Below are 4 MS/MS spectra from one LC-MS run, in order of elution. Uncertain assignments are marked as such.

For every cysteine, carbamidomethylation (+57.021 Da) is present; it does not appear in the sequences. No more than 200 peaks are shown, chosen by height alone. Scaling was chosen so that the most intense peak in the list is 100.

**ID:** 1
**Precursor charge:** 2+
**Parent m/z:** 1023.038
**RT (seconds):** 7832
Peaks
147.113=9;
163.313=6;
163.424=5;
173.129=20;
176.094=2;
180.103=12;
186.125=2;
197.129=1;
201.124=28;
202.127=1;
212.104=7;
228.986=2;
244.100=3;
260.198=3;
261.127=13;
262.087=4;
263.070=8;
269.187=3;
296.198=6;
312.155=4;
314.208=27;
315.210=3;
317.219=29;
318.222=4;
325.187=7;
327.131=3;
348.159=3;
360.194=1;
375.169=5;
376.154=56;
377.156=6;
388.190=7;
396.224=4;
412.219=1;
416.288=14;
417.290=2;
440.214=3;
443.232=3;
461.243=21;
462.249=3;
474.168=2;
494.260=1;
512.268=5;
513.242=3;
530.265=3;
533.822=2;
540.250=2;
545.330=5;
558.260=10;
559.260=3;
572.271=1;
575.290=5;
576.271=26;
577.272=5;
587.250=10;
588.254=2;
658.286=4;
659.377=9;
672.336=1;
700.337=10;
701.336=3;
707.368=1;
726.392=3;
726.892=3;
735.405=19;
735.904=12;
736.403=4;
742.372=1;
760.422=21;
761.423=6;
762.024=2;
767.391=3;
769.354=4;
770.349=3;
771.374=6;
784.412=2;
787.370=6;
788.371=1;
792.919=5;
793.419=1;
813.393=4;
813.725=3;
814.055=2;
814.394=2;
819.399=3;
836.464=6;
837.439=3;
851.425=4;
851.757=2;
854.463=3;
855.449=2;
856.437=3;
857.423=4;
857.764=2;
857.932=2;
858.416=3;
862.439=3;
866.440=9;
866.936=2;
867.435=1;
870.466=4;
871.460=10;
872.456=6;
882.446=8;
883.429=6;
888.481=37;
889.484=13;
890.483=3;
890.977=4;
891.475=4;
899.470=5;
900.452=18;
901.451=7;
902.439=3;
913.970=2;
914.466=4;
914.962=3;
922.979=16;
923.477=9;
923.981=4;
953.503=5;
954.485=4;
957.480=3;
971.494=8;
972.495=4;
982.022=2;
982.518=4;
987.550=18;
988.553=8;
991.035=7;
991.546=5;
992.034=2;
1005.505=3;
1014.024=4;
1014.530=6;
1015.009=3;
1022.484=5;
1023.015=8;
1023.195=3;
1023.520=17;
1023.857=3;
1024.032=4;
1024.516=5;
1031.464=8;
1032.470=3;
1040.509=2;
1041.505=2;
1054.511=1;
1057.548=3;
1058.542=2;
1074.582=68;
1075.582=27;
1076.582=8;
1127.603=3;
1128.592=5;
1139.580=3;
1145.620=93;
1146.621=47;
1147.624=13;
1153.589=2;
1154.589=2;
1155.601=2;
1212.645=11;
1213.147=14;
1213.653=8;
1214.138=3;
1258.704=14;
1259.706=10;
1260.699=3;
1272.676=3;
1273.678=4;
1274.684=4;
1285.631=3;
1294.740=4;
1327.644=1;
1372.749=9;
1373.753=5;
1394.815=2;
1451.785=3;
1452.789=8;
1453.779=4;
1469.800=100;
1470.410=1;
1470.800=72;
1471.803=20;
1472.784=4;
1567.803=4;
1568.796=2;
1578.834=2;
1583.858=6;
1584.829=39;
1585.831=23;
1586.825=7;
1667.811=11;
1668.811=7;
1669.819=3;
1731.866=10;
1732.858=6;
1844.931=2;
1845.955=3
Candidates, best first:
  TVLM[Oxidation]N[Deamidated]PNIASVQTNEVGLK: 99%
Peak labels: 147.113 is y_1, 173.129 is a_2, 201.124 is b_2, 202.127 is b_2 13C, 212.104 is internal PN, 260.198 is y_2, 261.127 is internal LM[Oxidation], 263.070 is internal M[Oxidation]N[Deamidated], 296.198 is b_3-H2O, 314.208 is b_3, 315.210 is b_3 13C, 317.219 is y_3, 318.222 is y_3 13C, 325.187 is internal PNI, 327.131 is internal N[Deamidated]PN, 360.194 is internal VLM[Oxidation], 376.154 is internal LM[Oxidation]N[Deamidated], 377.156 is internal LM[Oxidation]N[Deamidated] 13C, 396.224 is internal PNIA, 416.288 is y_4, 417.290 is y_4 13C, 440.214 is internal N[Deamidated]PNI, 443.232 is b_4-H2O, 461.243 is b_4, 462.249 is b_4 13C, 474.168 is internal M[Oxidation]N[Deamidated]PN, 545.330 is y_5, 558.260 is b_5-H2O, 559.260 is b_5-H2O 13C, 576.271 is b_5, 577.272 is b_5 13C, 659.377 is y_6, 726.392 is y_14-H2O^2, 726.892 is y_14-H2O^2 13C, 735.405 is y_14^2, 735.904 is y_14^2 13C, 736.403 is y_14^2 13C2, 760.422 is y_7, 761.423 is y_7 13C, 769.354 is b_7-H2O, 784.412 is y_15-NH3^2, 787.370 is b_7, 788.371 is b_7 13C, 792.919 is y_15^2, 793.419 is y_15^2 13C, 857.423 is y_16-H2O^2, 857.932 is y_16-H2O^2 13C, 866.440 is y_16^2, 866.936 is y_16^2 13C, 867.435 is y_16^2 13C2, 870.466 is y_8-H2O, 871.460 is y_8-NH3, 872.456 is a_8, 882.446 is b_8-H2O, 883.429 is b_8-NH3, 888.481 is y_8, 889.484 is y_8 13C, 890.483 is y_8 13C2, 890.977 is y_17-CH4SO^2, 891.475 is y_17-CH4SO^2 13C, 900.452 is b_8, 901.451 is b_8 13C, 913.970 is y_17-H2O^2, 914.466 is y_17-NH3^2, 914.962 is y_17-NH3^2 13C, 922.979 is y_17^2, 923.477 is y_17^2 13C, 923.981 is y_17^2 13C2, 971.494 is b_9, 972.495 is b_9 13C, 987.550 is y_9, 988.553 is y_9 13C, 991.035 is precursor-CH4SO^2, 1014.024 is precursor-H2O^2, 1014.530 is precursor-NH3^2, 1040.509 is b_10-H2O, 1041.505 is b_10-H2O 13C, 1057.548 is y_10-NH3, 1058.542 is y_10-NH3 13C, 1074.582 is y_10, 1075.582 is y_10 13C, 1076.582 is y_10 13C2, 1127.603 is y_11-H2O, 1128.592 is y_11-NH3, 1139.580 is b_11-H2O, 1145.620 is y_11, 1146.621 is y_11 13C, 1147.624 is y_11 13C2, 1258.704 is y_12, 1259.706 is y_12 13C, 1260.699 is y_12 13C2, 1372.749 is y_13, 1373.753 is y_13 13C, 1451.785 is y_14-H2O, 1469.800 is y_14, 1470.800 is y_14 13C, 1471.803 is y_14 13C2, 1567.803 is y_15-NH3, 1568.796 is y_15-NH3 13C, 1584.829 is y_15, 1585.831 is y_15 13C, 1586.825 is y_15 13C2, 1731.866 is y_16, 1732.858 is y_16 13C

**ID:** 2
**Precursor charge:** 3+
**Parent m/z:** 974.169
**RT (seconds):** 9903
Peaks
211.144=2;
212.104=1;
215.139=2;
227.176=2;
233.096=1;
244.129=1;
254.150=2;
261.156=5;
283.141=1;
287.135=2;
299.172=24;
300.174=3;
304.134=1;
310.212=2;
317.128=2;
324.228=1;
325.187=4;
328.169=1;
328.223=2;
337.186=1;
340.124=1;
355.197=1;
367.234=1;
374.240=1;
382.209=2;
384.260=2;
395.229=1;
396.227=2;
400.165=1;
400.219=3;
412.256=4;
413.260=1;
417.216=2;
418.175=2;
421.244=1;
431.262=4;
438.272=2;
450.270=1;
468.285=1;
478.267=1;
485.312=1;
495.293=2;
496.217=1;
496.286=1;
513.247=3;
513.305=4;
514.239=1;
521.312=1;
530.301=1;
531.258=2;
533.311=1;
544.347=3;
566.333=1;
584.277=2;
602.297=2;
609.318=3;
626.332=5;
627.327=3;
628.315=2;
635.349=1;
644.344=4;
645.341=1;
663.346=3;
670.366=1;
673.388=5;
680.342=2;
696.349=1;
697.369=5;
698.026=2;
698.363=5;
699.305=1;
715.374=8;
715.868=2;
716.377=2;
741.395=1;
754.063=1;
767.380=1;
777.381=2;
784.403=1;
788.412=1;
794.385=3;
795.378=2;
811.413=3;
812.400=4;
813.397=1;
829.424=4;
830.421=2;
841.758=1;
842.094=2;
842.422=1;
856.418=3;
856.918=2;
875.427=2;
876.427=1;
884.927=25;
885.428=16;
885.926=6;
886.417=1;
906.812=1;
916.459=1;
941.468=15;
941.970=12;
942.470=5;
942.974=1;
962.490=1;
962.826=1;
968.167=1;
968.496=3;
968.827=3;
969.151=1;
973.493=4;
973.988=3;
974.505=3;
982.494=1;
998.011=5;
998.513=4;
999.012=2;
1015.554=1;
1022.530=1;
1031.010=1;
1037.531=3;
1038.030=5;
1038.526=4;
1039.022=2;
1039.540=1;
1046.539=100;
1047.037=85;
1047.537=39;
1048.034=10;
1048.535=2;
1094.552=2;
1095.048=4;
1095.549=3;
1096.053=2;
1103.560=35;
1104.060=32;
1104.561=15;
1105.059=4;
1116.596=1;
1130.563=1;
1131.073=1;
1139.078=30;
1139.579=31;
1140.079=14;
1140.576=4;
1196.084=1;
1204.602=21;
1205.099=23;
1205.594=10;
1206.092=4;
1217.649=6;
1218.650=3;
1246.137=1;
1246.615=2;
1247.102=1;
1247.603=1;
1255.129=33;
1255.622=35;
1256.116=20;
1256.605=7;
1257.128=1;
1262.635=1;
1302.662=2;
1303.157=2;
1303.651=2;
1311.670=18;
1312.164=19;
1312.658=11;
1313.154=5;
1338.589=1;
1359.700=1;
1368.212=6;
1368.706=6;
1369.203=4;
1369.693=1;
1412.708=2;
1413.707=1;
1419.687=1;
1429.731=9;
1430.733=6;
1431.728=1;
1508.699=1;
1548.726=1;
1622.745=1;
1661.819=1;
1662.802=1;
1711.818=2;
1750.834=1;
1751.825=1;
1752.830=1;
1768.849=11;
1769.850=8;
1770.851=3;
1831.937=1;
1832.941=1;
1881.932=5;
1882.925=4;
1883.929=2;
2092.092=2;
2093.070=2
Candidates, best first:
  GQILTMANPIIGN[Ammonia-loss]GGAPDTTARDELGLNK: 70%
Peak labels: 211.144 is internal PI, 212.104 is internal NP, 215.139 is internal LT, 227.176 is internal IL, 233.096 is internal TM, 244.129 is y_2-NH3, 261.156 is y_2, 283.141 is internal ANP, 299.172 is b_3, 300.174 is b_3 13C, 304.134 is internal TMA, 310.212 is internal ILT-H2O, 317.128 is internal MAN, 324.228 is internal PII, 325.187 is internal NPI, 328.223 is internal ILT, 374.240 is y_3, 384.260 is a_4, 395.229 is b_4-NH3, 396.227 is internal ANPI, 412.256 is b_4, 413.260 is b_4 13C, 417.216 is internal LTMA, 418.175 is internal TMAN, 431.262 is y_4, 438.272 is internal NPII, 478.267 is internal PIIGN[Ammonia-loss], 485.312 is a_5, 495.293 is b_5-H2O, 513.305 is b_5, 544.347 is y_5, 626.332 is b_6-H2O, 644.344 is b_6, 673.388 is y_6, 697.369 is b_7-H2O, 715.374 is b_7, 716.377 is b_7 13C, 788.412 is y_7, 811.413 is b_8-H2O, 812.400 is b_8-NH3, 813.397 is b_8-NH3 13C, 829.424 is b_8, 830.421 is b_8 13C, 856.418 is y_17^2, 856.918 is y_17^2 13C, 884.927 is y_18^2, 885.428 is y_18^2 13C, 885.926 is y_18^2 13C2, 941.468 is y_19^2, 941.970 is y_19^2 13C, 942.470 is y_19^2 13C2, 942.974 is y_19^2 13C3, 968.167 is precursor-H2O^3, 968.496 is precursor-NH3^3, 968.827 is precursor-NH3^3 13C, 998.011 is y_20^2, 998.513 is y_20^2 13C, 999.012 is y_20^2 13C2, 1015.554 is y_9, 1022.530 is b_10-NH3, 1037.531 is y_21-H2O^2, 1038.030 is y_21-NH3^2, 1038.526 is y_21-NH3^2 13C, 1039.022 is y_21-NH3^2 13C2, 1046.539 is y_21^2, 1047.037 is y_21^2 13C, 1047.537 is y_21^2 13C2, 1048.034 is y_21^2 13C3, 1094.552 is y_22-H2O^2, 1095.048 is y_22-NH3^2, 1095.549 is y_22-NH3^2 13C, 1096.053 is y_22-NH3^2 13C2, 1103.560 is y_22^2, 1104.060 is y_22^2 13C, 1104.561 is y_22^2 13C2, 1105.059 is y_22^2 13C3, 1116.596 is y_10, 1130.563 is y_23-NH3^2, 1131.073 is y_23-NH3^2 13C, 1139.078 is y_23^2, 1139.579 is y_23^2 13C, 1140.079 is y_23^2 13C2, 1140.576 is y_23^2 13C3, 1196.084 is y_24-NH3^2, 1204.602 is y_24^2, 1205.099 is y_24^2 13C, 1205.594 is y_24^2 13C2, 1206.092 is y_24^2 13C3, 1217.649 is y_11, 1218.650 is y_11 13C, 1246.615 is y_25-NH3^2, 1255.129 is y_25^2, 1255.622 is y_25^2 13C, 1256.116 is y_25^2 13C2, 1302.662 is y_26-H2O^2, 1303.157 is y_26-H2O^2 13C, 1303.651 is y_26-H2O^2 13C2, 1311.670 is y_26^2, 1312.164 is y_26^2 13C, 1312.658 is y_26^2 13C2, 1313.154 is y_26^2 13C3, 1359.700 is y_27-NH3^2, 1368.212 is y_27^2, 1368.706 is y_27^2 13C, 1369.203 is y_27^2 13C2, 1369.693 is y_27^2 13C3, 1412.708 is y_13-NH3, 1413.707 is y_13-NH3 13C, 1429.731 is y_13, 1430.733 is y_13 13C, 1431.728 is y_13 13C2, 1711.818 is y_17, 1750.834 is y_18-H2O, 1751.825 is y_18-NH3, 1752.830 is y_18-NH3 13C, 1768.849 is y_18, 1769.850 is y_18 13C, 1770.851 is y_18 13C2, 1881.932 is y_19, 1882.925 is y_19 13C, 1883.929 is y_19 13C2

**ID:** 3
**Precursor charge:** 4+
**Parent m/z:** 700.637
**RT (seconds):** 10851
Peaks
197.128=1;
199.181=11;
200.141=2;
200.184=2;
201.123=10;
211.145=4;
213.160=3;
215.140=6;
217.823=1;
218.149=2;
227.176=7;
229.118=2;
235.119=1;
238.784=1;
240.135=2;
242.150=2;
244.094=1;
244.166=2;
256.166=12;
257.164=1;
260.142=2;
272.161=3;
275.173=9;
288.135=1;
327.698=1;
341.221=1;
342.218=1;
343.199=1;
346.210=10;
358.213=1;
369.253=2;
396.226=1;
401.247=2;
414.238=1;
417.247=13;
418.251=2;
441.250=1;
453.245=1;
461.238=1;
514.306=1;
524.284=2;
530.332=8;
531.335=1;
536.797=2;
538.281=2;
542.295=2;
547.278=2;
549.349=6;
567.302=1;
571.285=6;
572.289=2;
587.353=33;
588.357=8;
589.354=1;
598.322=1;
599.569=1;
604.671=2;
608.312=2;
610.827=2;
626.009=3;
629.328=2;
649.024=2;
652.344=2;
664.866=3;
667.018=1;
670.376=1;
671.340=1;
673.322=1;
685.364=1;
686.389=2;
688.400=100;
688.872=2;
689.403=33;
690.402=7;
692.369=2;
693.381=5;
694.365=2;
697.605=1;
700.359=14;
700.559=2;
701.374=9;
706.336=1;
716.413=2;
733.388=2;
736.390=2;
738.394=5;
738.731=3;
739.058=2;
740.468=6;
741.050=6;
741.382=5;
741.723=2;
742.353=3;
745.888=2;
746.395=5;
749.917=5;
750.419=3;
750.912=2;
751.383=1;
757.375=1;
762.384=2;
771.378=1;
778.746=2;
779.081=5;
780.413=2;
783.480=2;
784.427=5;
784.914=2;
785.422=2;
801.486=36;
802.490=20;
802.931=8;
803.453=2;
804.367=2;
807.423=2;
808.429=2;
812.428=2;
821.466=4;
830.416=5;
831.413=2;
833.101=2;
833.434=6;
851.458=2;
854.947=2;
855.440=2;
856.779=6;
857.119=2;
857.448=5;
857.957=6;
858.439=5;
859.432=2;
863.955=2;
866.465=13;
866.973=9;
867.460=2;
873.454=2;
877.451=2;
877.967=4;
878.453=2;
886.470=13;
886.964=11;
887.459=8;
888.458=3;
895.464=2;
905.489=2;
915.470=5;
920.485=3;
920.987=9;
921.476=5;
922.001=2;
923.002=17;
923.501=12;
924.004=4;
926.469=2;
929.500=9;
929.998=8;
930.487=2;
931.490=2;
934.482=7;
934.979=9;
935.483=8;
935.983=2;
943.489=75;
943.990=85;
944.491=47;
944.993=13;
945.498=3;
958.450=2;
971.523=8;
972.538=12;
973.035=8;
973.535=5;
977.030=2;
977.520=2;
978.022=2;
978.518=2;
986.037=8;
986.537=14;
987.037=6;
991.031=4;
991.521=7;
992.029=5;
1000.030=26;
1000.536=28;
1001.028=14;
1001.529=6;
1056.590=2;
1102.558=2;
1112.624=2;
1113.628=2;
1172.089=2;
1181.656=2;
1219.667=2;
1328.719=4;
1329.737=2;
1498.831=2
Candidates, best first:
  ILESDRKEPLFGIS[Formyl]TGNIITGLAAGAK: 75%
  ILESDRKEPLFGIST[Formyl]GNIITGLAAGAK: 15%
Peak labels for the first candidate: 197.128 is internal IT-H2O, 199.181 is a_2, 200.141 is y_2-H2O, 200.184 is a_2 13C, 201.123 is y_2-NH3, 211.145 is internal PL, 215.140 is internal IT, 218.149 is y_2, 227.176 is b_2, 229.118 is internal IS[Formyl], 242.150 is internal GLA, 256.166 is internal LAA, 257.164 is y_3-H2O, 272.161 is internal ITG, 275.173 is y_3, 341.221 is internal NII, 343.199 is internal TGLA, 346.210 is y_4, 358.213 is internal PLF, 401.247 is y_9^2, 417.247 is y_5, 418.251 is y_5 13C, 530.332 is y_6, 531.335 is y_6 13C, 587.353 is y_7, 588.357 is y_7 13C, 629.328 is b_17^3, 664.866 is b_11^2, 667.018 is b_18^3, 688.400 is y_8, 689.403 is y_8 13C, 690.402 is y_8 13C2, 693.381 is b_12^2, 738.394 is b_20^3, 738.731 is b_20^3 13C, 749.917 is b_13^2, 750.419 is b_13^2 13C, 783.480 is y_9-H2O, 801.486 is y_9, 802.490 is y_9 13C, 886.470 is b_16^2, 886.964 is b_16^2 13C, 887.459 is b_16^2 13C2, 934.482 is b_17-H2O^2, 934.979 is b_17-H2O^2 13C, 935.483 is b_17-H2O^2 13C2, 935.983 is b_17-H2O^2 13C3, 943.489 is b_17^2, 943.990 is b_17^2 13C, 944.491 is b_17^2 13C2, 944.993 is b_17^2 13C3, 971.523 is b_8, 991.031 is b_18-H2O^2, 991.521 is b_18-NH3^2, 992.029 is b_18-NH3^2 13C, 1000.030 is b_18^2, 1000.536 is b_18^2 13C, 1112.624 is y_22-H2O^2, 1181.656 is b_10, 1328.719 is b_11, 1498.831 is b_13

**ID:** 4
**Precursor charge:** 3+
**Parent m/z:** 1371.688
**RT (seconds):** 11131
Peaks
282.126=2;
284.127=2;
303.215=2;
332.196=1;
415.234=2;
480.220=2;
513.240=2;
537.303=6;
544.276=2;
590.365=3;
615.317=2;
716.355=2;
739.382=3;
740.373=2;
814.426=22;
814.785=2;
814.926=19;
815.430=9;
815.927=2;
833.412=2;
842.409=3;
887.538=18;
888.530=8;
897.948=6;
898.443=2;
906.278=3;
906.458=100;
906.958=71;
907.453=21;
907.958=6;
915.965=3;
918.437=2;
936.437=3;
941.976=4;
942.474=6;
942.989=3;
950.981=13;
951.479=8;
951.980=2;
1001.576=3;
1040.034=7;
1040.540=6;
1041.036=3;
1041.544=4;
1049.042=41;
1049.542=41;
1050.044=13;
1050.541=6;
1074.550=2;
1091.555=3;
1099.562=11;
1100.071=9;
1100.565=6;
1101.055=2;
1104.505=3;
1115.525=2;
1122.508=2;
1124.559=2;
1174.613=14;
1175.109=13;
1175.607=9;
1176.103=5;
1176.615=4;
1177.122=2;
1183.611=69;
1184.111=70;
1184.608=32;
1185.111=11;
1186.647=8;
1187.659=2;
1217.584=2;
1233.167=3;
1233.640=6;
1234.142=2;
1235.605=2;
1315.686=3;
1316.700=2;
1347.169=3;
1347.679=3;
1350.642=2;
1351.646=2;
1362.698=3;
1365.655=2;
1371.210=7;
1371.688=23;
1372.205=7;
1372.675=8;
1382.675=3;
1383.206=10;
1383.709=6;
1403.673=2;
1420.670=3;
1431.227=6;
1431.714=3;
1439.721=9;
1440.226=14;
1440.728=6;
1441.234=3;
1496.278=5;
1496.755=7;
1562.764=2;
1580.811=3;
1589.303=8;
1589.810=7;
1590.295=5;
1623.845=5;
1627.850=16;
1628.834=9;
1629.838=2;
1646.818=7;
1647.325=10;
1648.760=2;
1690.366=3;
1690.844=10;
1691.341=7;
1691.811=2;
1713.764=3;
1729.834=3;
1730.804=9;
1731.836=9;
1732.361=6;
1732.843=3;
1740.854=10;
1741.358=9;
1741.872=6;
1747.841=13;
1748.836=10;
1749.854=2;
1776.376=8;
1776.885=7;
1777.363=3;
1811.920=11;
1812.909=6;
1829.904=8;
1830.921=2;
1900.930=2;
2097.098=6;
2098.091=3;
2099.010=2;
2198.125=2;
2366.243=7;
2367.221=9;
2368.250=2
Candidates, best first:
  LFATEATSDWLNANNVPATPVAW[Oxidation]PSQEGQNPSLSSIRK: 90%
Peak labels: 303.215 is y_2, 332.196 is b_3, 415.234 is b_4-H2O, 537.303 is internal PATPVA, 544.276 is b_5-H2O, 590.365 is y_5, 615.317 is b_6-H2O, 716.355 is b_7-H2O, 814.426 is y_15^2, 814.926 is y_15^2 13C, 815.430 is y_15^2 13C2, 815.927 is y_15^2 13C3, 887.538 is y_8, 906.458 is y_16-H2O^2, 906.958 is y_16-H2O^2 13C, 907.453 is y_16-H2O^2 13C2, 907.958 is y_16-H2O^2 13C3, 918.437 is b_9-H2O, 936.437 is b_9, 941.976 is y_17-H2O^2, 942.474 is y_17-NH3^2, 950.981 is y_17^2, 951.479 is y_17^2 13C, 951.980 is y_17^2 13C2, 1001.576 is y_9, 1040.034 is y_19-H2O^2, 1040.540 is y_19-H2O^2 13C, 1041.036 is y_19-H2O^2 13C2, 1041.544 is y_19-H2O^2 13C3, 1049.042 is y_19^2, 1049.542 is y_19^2 13C, 1050.044 is y_19^2 13C2, 1050.541 is y_19^2 13C3, 1099.562 is y_20^2, 1100.071 is y_20^2 13C, 1100.565 is y_20^2 13C2, 1104.505 is b_10-H2O, 1122.508 is b_10, 1174.613 is y_22-H2O^2, 1175.109 is y_22-H2O^2 13C, 1175.607 is y_22-H2O^2 13C2, 1176.103 is y_22-H2O^2 13C3, 1183.611 is y_22^2, 1184.111 is y_22^2 13C, 1184.608 is y_22^2 13C2, 1185.111 is y_22^2 13C3, 1186.647 is y_11, 1187.659 is y_11 13C, 1217.584 is b_11-H2O, 1233.167 is y_23^2, 1235.605 is b_11, 1315.686 is y_12, 1316.700 is y_12 13C, 1347.169 is y_25^2, 1347.679 is y_25^2 13C, 1365.655 is precursor-H2O^3, 1371.688 is precursor^3, 1403.673 is b_13-NH3, 1420.670 is b_13, 1431.227 is y_27-NH3^2, 1439.721 is y_27^2, 1440.226 is y_27^2 13C, 1440.728 is y_27^2 13C2, 1441.234 is y_27^2 13C3, 1496.278 is y_28^2, 1580.811 is y_29-NH3^2, 1589.303 is y_29^2, 1589.810 is y_29^2 13C, 1627.850 is y_15, 1646.818 is y_30^2, 1647.325 is y_30^2 13C, 1648.760 is b_15, 1690.366 is y_31^2, 1729.834 is b_16-H2O, 1730.804 is b_16-NH3, 1731.836 is y_32-H2O^2, 1732.361 is y_32-NH3^2, 1740.854 is y_32^2, 1741.358 is y_32^2 13C, 1741.872 is y_32^2 13C2, 1747.841 is b_16, 1748.836 is b_16 13C, 1749.854 is b_16 13C2, 1776.376 is y_33^2, 1776.885 is y_33^2 13C, 1811.920 is y_16-H2O, 1812.909 is y_16-H2O 13C, 1829.904 is y_16, 1830.921 is y_16 13C, 1900.930 is y_17, 2097.098 is y_19, 2098.091 is y_19 13C, 2198.125 is y_20, 2366.243 is y_22

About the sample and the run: Source species: Mus musculus. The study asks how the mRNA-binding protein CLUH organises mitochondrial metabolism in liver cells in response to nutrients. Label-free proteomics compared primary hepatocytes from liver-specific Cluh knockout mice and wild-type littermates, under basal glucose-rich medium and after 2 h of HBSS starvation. Enzyme used for proteolysis: trypsin. These are HCD spectra acquired on Q Exactive.